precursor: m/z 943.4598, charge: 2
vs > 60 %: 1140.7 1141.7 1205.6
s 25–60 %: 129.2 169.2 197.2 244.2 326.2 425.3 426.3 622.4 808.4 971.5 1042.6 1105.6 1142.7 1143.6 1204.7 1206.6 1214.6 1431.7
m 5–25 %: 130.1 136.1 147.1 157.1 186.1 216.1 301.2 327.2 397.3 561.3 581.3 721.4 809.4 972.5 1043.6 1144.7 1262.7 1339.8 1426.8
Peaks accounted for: 129.2 is y1-H2O, 1143.6 is y10, 622.4 is y5, 971.5 is y8, 1042.6 is y9, 808.4 is y7, 1214.6 is y11, 1431.7 is y13, 327.2 is b4, 136.1 is Y immonium, 721.4 is y6, 972.5 is y8+i, 147.1 is y1, 1144.7 is y10+i, 1043.6 is y9+i, 809.4 is y7+i
Proposed peptides: {"LGVGQGC[Carbamidomethyl]ATAYSVFNDVK": 0.99}
PTMs: carbamidomethylation on C7 | Calculated monoisotopic mass: 1884.9040 Da | Intensity explained: 37% | Bonds covered: 10 of 17 | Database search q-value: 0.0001 | Protein: PrdX deacylase domain-containing protein 1 (A0A913XK83) | Residues: 96-113 | Organism: Exaiptasia diaphana

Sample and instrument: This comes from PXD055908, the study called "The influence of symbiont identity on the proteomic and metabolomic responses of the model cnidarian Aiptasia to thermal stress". Material from Exaiptasia diaphana was analysed. Sample details: material: host tissue fraction (symbionts removed). Enzyme: trypsin. Mass spectrometer Orbitrap Fusion Lumos, fragmentation HCD. Fragment masses are of low resolution, good to about 0.5 m/z.